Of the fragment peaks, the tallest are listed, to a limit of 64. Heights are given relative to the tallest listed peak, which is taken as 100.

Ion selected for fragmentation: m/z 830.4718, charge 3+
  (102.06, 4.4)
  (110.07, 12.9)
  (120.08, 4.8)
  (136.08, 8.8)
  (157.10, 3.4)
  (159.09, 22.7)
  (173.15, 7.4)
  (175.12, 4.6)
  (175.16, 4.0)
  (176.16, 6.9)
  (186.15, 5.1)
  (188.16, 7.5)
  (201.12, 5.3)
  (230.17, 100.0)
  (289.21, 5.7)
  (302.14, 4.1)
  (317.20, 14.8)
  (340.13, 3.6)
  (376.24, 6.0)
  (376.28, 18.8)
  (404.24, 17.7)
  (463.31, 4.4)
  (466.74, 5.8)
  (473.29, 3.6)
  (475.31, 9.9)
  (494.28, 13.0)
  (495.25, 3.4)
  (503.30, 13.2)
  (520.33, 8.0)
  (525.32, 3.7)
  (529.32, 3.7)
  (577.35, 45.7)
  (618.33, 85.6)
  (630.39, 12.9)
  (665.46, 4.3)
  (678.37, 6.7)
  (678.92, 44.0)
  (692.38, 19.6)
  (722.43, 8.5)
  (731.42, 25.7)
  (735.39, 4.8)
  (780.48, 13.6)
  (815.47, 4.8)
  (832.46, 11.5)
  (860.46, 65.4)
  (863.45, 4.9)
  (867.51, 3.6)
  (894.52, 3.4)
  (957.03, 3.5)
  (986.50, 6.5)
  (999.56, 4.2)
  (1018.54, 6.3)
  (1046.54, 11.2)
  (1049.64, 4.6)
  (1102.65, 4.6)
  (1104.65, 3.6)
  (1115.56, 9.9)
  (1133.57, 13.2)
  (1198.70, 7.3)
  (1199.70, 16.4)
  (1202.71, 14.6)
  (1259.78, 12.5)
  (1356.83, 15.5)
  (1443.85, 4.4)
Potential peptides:
#1 [+229.1629]-SSVDLEWSPPLK[+229.1629]DGGSK[+229.1629] (confidence 0.99)
PTMs: a TMT 6/10/11-plex tag on the N-terminus, a TMT 6/10/11-plex tag on K12 and a TMT 6/10/11-plex tag on K17
Theoretical neutral mass: 2488.3782 Da
Explained intensity: 79%
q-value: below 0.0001
Protein: Titin (Ttn, A2ASS6)
Protein positions: 18224-18240
Observed mass: 2488.394 Da
Assigned peaks: E immonium = 102.06, W immonium = 159.09, cleaved tag = 230.17, a1 = 289.21, int. SVD = 302.14, b1 = 317.20, a2 = 376.24, y1 = 376.28, b2 = 404.24, y2 = 463.31, int. K[+229.1629]D = 473.29, a3 = 475.31, b3 = 503.30, y3 = 520.33, y6^2 = 525.32, y4 = 577.35, b4 = 618.33, y8^2 = 630.39, int. PPLK[+229.1629] = 665.46, y9^2 = 678.92, y5 = 692.38, y10^2 = 722.43, b5 = 731.42, int. PPLK[+229.1629]D = 780.48, y11^2 = 815.47, a6 = 832.46, b6 = 860.46, b13^2 = 957.03, a7 = 1018.54, b7 = 1046.54, y6 = 1049.64, b8-H2O = 1115.56, b8 = 1133.57, y8 = 1259.78, y9 = 1356.83, y10 = 1443.85

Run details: Organism: Mus musculus. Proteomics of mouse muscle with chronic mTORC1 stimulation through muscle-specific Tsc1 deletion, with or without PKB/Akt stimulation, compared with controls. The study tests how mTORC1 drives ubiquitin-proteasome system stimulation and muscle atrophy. Experimental condition: material: skeletal muscle. The digest was prepared with trypsin. Source instrument: Q Exactive HF.